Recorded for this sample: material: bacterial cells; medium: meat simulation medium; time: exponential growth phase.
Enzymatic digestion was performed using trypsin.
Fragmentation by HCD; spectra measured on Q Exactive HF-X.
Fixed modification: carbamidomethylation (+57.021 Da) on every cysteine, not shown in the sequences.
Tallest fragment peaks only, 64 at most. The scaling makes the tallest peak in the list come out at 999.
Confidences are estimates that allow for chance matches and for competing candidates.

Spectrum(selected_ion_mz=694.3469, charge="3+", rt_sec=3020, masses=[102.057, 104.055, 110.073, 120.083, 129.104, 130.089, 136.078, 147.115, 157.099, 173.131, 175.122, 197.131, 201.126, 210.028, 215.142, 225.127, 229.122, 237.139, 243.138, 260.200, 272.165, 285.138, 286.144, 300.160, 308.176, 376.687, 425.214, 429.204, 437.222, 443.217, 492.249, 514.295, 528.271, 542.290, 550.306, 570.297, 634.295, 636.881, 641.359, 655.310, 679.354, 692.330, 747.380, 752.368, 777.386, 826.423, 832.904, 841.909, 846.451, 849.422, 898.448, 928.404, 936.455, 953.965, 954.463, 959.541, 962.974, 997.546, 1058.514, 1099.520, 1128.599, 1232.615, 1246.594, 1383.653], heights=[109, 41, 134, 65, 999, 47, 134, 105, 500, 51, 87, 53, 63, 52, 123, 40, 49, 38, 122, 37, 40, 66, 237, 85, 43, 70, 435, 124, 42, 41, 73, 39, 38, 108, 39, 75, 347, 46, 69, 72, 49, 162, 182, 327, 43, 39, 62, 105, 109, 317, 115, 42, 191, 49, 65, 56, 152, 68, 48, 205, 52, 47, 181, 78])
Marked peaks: 175.122 -> y1+, 492.249 -> y4+, 655.310 -> y5+, 752.368 -> y6+, 376.687 -> y6++, 849.422 -> y7+, 425.214 -> y7++, 936.455 -> y8+, 1099.520 -> y9+, 1246.594 -> y10+, 1383.653 -> y11+, 692.330 -> y11++, 777.386 -> y13++, 841.909 -> y14++, 898.448 -> y15++, 962.974 -> y16++, 157.099 -> b2+, 286.144 -> b3+, 528.271 -> b5+, 1232.615 -> b11+, 953.965 -> b17++, 832.904 -> y14-H2O++, 954.463 -> y16-NH3++, 129.104 -> a2+, 201.126 -> VE-CO internal, 215.142 -> EI-CO internal, 225.127 -> EI-H2O internal, 229.122 -> VE internal, 237.139 -> VH internal, 243.138 -> EI internal, 285.138 -> HF internal, 300.160 -> EAV internal, 308.176 -> AVH internal, 437.222 -> EAVH internal, 443.217 -> EIEA internal, 102.057 -> immonium E, 110.073 -> immonium H, 120.083 -> immonium F, 136.078 -> immonium Y
Candidate: GVEIEAVHFYSPPYTSER - 0.99
PTMs: none | Elemental formula: C95H137N23O30 | Calculated monoisotopic mass: 2079.9902 Da | Precursor error: +13.8 ppm | Share of listed intensity explained: 75% | Neutral mass: 2080.019 Da | Residues whose order the peaks leave open: G1-V2, A6-V7, T15-E17